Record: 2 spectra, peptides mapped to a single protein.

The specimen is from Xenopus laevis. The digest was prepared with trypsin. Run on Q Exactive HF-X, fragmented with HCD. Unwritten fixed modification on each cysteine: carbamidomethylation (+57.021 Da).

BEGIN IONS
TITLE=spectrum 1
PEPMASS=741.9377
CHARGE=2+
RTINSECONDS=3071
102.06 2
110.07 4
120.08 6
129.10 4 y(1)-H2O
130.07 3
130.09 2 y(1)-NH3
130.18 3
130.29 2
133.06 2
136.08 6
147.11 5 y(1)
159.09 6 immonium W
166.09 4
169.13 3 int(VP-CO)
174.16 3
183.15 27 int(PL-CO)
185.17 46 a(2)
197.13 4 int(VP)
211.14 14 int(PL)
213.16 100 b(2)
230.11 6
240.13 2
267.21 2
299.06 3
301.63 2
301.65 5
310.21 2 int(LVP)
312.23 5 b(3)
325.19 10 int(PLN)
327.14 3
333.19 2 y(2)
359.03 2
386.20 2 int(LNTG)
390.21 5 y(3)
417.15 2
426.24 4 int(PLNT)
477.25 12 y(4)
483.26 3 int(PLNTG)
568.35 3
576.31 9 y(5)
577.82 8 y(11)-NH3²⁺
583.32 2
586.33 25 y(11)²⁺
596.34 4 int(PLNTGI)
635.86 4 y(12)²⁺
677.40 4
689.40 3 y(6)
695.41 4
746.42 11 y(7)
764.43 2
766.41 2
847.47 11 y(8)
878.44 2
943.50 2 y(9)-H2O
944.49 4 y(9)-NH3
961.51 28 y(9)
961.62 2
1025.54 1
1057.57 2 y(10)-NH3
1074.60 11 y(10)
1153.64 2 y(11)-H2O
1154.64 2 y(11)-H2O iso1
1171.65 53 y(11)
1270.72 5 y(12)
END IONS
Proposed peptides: {"VLVPLNTGIVSGWK": "99%"}

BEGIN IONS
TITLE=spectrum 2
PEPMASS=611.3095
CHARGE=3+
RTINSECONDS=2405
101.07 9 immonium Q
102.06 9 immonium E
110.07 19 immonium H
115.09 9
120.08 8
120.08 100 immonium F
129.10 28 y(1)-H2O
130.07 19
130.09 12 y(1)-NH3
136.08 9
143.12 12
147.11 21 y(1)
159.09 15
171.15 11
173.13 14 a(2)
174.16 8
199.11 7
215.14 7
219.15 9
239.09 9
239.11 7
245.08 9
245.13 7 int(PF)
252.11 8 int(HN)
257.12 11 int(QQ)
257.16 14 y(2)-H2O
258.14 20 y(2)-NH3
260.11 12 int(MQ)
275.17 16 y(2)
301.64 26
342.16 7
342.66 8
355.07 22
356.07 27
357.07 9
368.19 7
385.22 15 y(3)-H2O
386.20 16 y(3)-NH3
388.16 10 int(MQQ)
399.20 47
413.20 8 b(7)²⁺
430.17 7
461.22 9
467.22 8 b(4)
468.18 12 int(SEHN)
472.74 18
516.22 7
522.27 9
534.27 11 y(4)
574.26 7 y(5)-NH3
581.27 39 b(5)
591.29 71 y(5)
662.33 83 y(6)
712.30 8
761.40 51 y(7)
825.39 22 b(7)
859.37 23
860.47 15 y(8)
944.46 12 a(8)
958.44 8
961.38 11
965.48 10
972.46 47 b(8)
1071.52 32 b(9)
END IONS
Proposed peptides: {"ISEHNPFFVVAGMQQK": "99%"}

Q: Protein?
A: Vitamin K-dependent protein Z (proz.L, A0A1L8HH14).

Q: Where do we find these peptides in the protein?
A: ISEHNPFFVVAGMQQK (229-244), VLVPLNTGIVSGWK (302-315).

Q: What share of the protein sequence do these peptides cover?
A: 30 of 415 residues; coverage 7%.